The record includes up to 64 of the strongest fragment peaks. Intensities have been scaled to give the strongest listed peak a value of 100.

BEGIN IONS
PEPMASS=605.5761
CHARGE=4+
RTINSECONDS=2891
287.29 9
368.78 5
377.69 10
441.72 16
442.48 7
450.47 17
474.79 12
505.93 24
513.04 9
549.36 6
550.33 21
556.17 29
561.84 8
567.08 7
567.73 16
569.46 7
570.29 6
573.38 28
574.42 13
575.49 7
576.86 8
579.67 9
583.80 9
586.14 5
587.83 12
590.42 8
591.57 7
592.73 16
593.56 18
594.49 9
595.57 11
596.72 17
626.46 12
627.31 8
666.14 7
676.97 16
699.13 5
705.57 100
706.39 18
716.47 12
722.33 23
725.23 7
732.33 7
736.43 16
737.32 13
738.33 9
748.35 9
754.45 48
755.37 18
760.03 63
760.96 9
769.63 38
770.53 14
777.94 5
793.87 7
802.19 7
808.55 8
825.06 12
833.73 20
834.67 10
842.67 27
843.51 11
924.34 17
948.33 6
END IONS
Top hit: AAIKELQQQGYKLPDYPEEAK - high, 99%
Modifications: none | Calculated mass: 2418.2431 Da | Precursor mass error: +13.3 ppm | Share of listed intensity explained: 52% | Cleavages seen: 11 of 20
Fragment assignments:
ion	m/z
y5++	287.29
y8++	474.79
b9++	505.93
y5	573.38
y5 13C	574.42
y10++	595.57
b6	626.46
y11++	676.97
y12++	705.57
y18+++	722.33
y6 or b13++	736.43
b7	754.45
b7 13C	755.37
y19+++	760.03
y13++	769.63
y14++ or b15-H2O++	833.73
b15++	842.67
b16++	924.34
y8	948.33

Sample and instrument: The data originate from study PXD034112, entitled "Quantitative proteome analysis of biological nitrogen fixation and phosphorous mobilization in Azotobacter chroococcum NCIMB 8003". Experimental condition: organism: Azotobacter chroococcum; strain: NCIMB 8003; material: cells. The proteins had been digested by trypsin. Instrument used: Orbitrap Fusion. Fragmentation used: CID. Fragment m/z values are accurate only to about 0.5.